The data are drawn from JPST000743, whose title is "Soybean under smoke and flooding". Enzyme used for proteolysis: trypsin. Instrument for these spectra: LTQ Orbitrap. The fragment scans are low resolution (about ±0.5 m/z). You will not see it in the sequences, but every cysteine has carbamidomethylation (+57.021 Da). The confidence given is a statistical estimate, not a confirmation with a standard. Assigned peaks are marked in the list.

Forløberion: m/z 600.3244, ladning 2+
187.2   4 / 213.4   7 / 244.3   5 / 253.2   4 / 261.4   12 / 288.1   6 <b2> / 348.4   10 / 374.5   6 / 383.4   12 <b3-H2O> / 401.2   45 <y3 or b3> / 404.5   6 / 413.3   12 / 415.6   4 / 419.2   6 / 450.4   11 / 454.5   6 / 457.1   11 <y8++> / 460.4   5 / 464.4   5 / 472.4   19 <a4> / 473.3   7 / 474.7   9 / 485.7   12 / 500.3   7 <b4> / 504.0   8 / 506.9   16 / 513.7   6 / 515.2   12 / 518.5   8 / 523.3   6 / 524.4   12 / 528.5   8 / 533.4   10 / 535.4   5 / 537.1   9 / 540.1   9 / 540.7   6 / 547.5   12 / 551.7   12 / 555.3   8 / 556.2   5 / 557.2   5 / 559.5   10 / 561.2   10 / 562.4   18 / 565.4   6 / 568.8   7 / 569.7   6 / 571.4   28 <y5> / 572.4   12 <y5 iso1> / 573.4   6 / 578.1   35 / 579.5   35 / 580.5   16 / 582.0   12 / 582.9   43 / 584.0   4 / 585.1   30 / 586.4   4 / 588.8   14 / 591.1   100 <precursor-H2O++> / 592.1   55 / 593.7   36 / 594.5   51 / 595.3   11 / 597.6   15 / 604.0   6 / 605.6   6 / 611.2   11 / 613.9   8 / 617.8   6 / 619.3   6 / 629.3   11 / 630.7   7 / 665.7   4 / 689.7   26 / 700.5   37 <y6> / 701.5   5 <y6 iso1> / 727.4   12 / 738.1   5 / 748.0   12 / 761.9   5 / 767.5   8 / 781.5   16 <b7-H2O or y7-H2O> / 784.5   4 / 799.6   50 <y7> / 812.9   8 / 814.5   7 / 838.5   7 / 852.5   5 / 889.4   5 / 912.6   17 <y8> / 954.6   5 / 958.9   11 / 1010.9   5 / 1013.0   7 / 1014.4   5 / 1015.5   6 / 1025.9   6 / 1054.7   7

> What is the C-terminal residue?
R, that is, arginine.

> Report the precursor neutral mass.
Neutral mass: 1198.634 Da; formula: (m/z − 1.00728) × 2.

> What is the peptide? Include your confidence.
#1 WTIVEGLPER [very strong]

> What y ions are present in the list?
y5, y6, y7 and y8.